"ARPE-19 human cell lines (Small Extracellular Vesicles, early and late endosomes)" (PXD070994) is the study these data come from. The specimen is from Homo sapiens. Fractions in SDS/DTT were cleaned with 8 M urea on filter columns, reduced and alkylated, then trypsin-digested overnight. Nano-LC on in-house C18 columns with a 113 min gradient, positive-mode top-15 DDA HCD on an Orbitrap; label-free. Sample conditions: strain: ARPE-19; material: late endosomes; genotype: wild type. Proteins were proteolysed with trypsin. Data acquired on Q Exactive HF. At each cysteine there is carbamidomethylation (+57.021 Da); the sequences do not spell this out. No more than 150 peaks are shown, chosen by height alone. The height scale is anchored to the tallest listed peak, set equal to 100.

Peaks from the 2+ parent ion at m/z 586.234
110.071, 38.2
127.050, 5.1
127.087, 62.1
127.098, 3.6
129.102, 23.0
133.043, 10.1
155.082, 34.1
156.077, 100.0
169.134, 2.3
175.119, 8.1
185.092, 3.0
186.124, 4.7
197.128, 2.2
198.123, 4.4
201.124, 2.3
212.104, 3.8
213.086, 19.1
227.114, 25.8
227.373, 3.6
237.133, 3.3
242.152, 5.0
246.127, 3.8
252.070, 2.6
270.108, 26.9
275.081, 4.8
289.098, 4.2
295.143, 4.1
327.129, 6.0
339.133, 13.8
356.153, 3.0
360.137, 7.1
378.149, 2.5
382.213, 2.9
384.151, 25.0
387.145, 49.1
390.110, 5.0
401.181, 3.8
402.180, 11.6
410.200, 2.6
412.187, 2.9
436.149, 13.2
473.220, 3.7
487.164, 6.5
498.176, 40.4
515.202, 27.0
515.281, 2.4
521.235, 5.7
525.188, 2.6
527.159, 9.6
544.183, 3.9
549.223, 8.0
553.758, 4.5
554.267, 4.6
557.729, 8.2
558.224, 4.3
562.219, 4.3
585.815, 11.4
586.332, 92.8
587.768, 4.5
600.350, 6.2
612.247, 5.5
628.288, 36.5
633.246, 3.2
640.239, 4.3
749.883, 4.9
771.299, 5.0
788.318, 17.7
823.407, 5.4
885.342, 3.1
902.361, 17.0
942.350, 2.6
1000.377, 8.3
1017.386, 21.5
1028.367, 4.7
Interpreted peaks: y1 +H (156.077); y2 +A (227.114); y3 +C (387.145); y4 +Q (515.202); y5 +I (628.288); y6 +C (788.318); y7 +N (902.361); y8 +D (1017.386); y9++ +P (557.729); b2 +GP (155.082); b3 +D (270.108); b4 +N (384.151); b5 +C (544.183); y4-NH3 (498.176); y6-NH3 (771.299); y7-NH3 (885.342); b5-NH3 (527.159); b6-NH3 (640.239); a2 (127.087); int(PD-CO) (185.092); int(PD) (213.086); int(IQ) (242.152); int(NC) (275.081); int(QC) (289.098); int(PDN) (327.129); int(QCA) (360.137); int(DNC) (390.110); int(CIQ) (402.180); int(IQCA) (473.220); int(PDNC) (487.164); H immonium (110.071); C(cam) immonium (133.043)
Top candidate: GPDNCIQCAH (almost certain)
Modifications: only the fixed ones; Formula: C45H70N16O17S2; Theoretical neutral mass: 1170.4546 Da; Backbone bonds with an ion: 9 of 9; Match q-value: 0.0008; Protein's organism: Homo sapiens; Observed mass: 1170.453 Da; Termini: one end was not made by the enzyme